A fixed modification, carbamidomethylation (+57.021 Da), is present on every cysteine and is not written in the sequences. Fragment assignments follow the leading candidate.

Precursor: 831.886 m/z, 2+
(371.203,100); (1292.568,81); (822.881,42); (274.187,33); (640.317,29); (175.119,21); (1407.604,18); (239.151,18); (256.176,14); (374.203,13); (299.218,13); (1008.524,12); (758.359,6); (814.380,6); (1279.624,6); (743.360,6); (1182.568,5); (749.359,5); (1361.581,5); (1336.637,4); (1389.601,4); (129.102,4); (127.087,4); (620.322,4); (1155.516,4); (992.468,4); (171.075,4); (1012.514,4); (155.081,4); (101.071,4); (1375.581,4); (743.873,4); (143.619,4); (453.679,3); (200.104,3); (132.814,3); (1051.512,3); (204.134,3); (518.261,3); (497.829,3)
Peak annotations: y1 (175.12), b2-NH3 (239.15), b2 (256.18), b3 (371.20), y5 (620.32), y6 (749.36), parent-H2O 2+ (822.88), y9 (1155.52), y10 (1292.57), b11 (1375.58), y11-H2O (1389.60), y11 (1407.60)
Possible peptides:
- VRN[Deamidated]HYNEEMSNLR (confidence 0.99)
Mods: deamidation on N3
Elemental formula: C68H107N23O24S
Calculated monoisotopic mass: 1661.7580 Da
Share of listed intensity explained: 62%
Backbone bonds with an ion: 7 of 12
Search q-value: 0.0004
Species: Homo sapiens
Measured neutral mass: 1661.757 Da
Order not shown by the fragments: V1-R2, Y5-E7, M9-N11

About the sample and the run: Derived from Homo sapiens. Frozen tumor tissue digested with trypsin; label-free nanoLC-MS/MS on Ultimate 3000 RSLC with EASY-Spray C18 50 cm column coupled to Q Exactive Plus, data-dependent top-15 HCD acquisition. Peptides were produced with trypsin as the protease. Recorded with HCD fragmentation (instrument: Q Exactive Plus).